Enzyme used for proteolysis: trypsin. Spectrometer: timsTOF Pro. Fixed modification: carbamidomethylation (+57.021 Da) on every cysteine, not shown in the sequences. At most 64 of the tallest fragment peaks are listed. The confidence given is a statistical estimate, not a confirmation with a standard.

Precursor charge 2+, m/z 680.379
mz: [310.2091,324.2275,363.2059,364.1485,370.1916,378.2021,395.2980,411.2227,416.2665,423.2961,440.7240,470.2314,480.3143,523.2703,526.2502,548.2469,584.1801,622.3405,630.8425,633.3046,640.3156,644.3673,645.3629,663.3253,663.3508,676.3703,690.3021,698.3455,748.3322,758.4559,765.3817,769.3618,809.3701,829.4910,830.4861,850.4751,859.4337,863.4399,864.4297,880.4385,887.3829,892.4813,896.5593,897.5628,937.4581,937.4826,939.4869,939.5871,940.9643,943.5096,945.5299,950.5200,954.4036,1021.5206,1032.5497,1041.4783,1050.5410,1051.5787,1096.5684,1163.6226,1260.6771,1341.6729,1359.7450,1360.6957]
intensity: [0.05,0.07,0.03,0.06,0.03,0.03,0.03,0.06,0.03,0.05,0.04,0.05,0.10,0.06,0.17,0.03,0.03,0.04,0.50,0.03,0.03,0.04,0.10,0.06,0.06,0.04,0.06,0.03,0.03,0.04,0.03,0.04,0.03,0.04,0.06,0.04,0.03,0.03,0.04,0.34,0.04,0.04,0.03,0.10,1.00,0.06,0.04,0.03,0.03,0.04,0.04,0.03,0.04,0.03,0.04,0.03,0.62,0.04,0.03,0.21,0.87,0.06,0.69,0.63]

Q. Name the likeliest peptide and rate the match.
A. VPILGPGTVDYTK
Confidence in the match: 0.99

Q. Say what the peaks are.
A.
937.4581: y9
1260.6771: y12
1359.7450: p
1050.5410: y10
630.8425: y12^2
880.4385: y8
1163.6226: y11
526.2502: y4
480.3143: b5
324.2275: internal-PIL
411.2227: y3
423.2961: b4
310.2091: b3
440.7240: y8^2
395.2980: a4
765.3817: y7-H2O

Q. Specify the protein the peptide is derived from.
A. Natterin-3-like (LOC116054465, A0A8C9Z586, Sander lucioperca), residues 291 to 303.

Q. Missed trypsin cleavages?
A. It has none.

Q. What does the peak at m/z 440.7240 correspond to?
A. m/z 440.7240 represents y8^2, namely the last 8 residues (PGTVDYTK), charge 2+.